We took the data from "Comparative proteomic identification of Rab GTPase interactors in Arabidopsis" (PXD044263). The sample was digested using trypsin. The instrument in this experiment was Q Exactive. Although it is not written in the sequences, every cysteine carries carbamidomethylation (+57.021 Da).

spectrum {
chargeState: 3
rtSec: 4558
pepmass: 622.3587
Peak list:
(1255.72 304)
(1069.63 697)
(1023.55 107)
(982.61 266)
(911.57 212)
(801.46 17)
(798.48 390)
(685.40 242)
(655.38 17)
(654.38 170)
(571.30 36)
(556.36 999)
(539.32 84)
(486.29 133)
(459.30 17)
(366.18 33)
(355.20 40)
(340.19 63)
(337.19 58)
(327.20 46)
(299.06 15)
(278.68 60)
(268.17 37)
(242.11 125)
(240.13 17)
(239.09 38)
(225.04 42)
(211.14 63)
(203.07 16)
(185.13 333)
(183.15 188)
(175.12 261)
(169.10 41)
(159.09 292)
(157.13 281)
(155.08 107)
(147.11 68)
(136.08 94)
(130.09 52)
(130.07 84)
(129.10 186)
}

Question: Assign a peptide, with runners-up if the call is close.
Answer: IAASGPLWSALLEPGVKR - very strong

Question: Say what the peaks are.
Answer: y5 = 556.36, y10 = 1069.63, y7 = 798.48, b2 = 185.13, y11 = 1255.72, imm. W = 159.09, a2 = 157.13, y9 = 982.61, y1 = 175.12, y6 = 685.40, y8 = 911.57, int(PL-CO) = 183.15, int(SGP) = 242.11, int(GP) = 155.08, int(LEP) = 340.19, int(PL) = 211.14, y5++ = 278.68, int(SGPL) = 355.20, int(GPL) = 268.17, y4 = 459.30